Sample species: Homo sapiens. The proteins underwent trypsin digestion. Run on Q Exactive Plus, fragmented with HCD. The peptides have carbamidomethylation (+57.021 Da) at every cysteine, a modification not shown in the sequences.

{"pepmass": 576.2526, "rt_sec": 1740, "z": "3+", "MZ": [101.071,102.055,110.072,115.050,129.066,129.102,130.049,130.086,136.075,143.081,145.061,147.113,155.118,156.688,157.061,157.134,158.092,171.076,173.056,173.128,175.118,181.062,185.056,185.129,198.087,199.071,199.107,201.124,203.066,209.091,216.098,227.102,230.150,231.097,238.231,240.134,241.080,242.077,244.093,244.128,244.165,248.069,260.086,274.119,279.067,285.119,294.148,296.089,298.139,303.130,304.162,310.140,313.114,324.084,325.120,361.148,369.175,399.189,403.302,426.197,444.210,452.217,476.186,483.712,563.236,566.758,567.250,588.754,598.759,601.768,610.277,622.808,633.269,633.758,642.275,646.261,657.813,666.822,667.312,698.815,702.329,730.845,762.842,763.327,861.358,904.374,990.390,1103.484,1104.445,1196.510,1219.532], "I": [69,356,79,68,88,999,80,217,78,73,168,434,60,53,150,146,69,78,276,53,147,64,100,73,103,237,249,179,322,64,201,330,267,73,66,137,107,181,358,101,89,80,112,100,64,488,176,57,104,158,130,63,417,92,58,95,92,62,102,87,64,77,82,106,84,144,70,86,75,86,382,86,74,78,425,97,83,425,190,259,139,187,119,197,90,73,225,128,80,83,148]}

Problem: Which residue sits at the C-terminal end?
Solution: Lysine (K)

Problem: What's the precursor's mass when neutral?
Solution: Subtract 1.00728 from the m/z and multiply the result by 3: 1725.736 Da.

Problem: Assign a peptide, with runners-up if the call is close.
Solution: SN[Deamidated]GALSTEEREEEM[Oxidation]K, firm, 98%

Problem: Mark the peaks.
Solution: 102.055 (immonium E), 129.102 (y1-H2O), 130.086 (y1-NH3), 147.113 (y1), 185.056 (b2-H2O), 203.066 (b2), 230.150 (y2-CH4SO), 242.077 (b3-H2O), 244.093 (int(N[Deamidated]GA)), 260.086 (b3), 294.148 (y2), 313.114 (b4-H2O), 426.197 (b5-H2O), 444.210 (b5), 483.712 (y7^2+), 566.758 (y9-CH4SO^2+), 598.759 (y9^2+), 610.277 (y10-CH4SO^2+), 633.269 (y10-H2O^2+), 633.758 (y10-NH3^2+), 642.275 (y10^2+), 666.822 (y11-CH4SO^2+), 698.815 (y11^2+), 730.845 (y13-CH4SO^2+), 762.842 (y13^2+), 1196.510 (y9)

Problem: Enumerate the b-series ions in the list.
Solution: b2, b3 and b5.

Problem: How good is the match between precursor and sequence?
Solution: The theoretical m/z is 576.2527, which gives an error of -0.2 ppm.